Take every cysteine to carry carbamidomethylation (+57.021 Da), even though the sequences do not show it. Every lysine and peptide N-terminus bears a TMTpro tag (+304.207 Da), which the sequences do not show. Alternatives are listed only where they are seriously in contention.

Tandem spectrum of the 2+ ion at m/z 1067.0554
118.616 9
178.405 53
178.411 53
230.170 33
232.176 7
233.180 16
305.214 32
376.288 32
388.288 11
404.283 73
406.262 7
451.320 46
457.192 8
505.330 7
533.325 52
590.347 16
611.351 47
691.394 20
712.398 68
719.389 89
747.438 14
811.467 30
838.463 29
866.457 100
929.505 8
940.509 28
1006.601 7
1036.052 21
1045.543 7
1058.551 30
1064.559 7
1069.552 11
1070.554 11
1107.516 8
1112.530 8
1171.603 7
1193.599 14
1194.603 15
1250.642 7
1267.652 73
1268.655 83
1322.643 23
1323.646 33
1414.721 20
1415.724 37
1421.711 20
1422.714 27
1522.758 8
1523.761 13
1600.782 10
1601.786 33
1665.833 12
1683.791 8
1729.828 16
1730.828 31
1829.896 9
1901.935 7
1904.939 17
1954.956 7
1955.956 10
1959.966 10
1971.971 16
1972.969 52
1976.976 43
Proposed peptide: VEGEFPTEEVTCK
Conf.: firm, 99%
Calculated monoisotopic mass: 2132.0957 Da; Bond coverage: 11 of 12; Taxon: Homo sapiens; Precursor neutral mass: 2132.096 Da; Order taken from the database: P6-T7
Peak labels:
451.320,y(1) +K
611.351,y(2) +C
712.398,y(3) +T
811.467,y(4) +V
940.509,y(5) +E
1069.552,y(6) +E
1267.652,y(8) +PT
1414.721,y(9) +F
1600.782,y(11) +GE
1729.828,y(12) +E
404.283,b(1) +V
533.325,b(2) +E
590.347,b(3) +G
719.389,b(4) +E
866.457,b(5) +F
1064.559,b(7) +PT
1193.599,b(8) +E
1322.643,b(9) +E
1421.711,b(10) +V
1522.758,b(11) +T
376.288,a(1)
505.330,a(2)
691.394,a(4)
838.463,a(5)
1058.551,prec-NH3^2
457.192,internal PTEE
305.214,tag ion
1070.554,y(6) 13C
1194.603,b(8) 13C
1268.655,y(8) 13C
1323.646,b(9) 13C
1422.714,b(10) 13C
1523.761,b(11) 13C
1730.828,y(12) 13C

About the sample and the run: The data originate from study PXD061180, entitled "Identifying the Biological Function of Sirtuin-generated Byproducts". Sample source (organism): Homo sapiens. Conditions of this sample: strain: HCT116; material: cell lysate; extract: soluble fraction after 48-58 °C heat gradient; multiplexed treatments: water control, O-acetyl-ADP-ribose, ADP-ribose, nicotinamide, NAD, AMP (1 mM each). Cleavage enzyme: trypsin. The mass spectrometer used was Orbitrap Fusion Lumos, with HCD as the fragmentation method.